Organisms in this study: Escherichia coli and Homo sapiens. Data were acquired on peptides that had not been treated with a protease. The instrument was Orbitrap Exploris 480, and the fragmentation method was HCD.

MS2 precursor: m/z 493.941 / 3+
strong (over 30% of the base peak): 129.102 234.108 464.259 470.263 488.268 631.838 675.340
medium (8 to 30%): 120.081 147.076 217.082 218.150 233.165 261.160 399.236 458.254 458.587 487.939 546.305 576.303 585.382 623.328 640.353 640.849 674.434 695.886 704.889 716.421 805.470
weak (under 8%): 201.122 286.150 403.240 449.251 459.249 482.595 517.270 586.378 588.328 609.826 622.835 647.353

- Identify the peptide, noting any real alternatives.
  RELFEMARTKKA
Conf.: 99%

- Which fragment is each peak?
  {"y2": 218.150, "y6": 674.434, "y7": 805.470, "y7²⁺": 403.240, "b2": 286.150, "b3": 399.236, "b4": 546.305, "b5": 675.340, "b8²⁺": 517.270, "b10²⁺": 631.838, "b11²⁺": 695.886, "y2-NH3": 201.122, "y5-H2O": 585.382, "y8-NH3²⁺": 459.249, "b10-H2O²⁺": 622.835, "b10-NH3²⁺": 623.328, "a5": 647.353, "precursor-H2O³⁺": 487.939, "precursor-NH3³⁺": 488.268, "LF-CO internal": 233.165, "LF internal": 261.160, "immonium F": 120.081}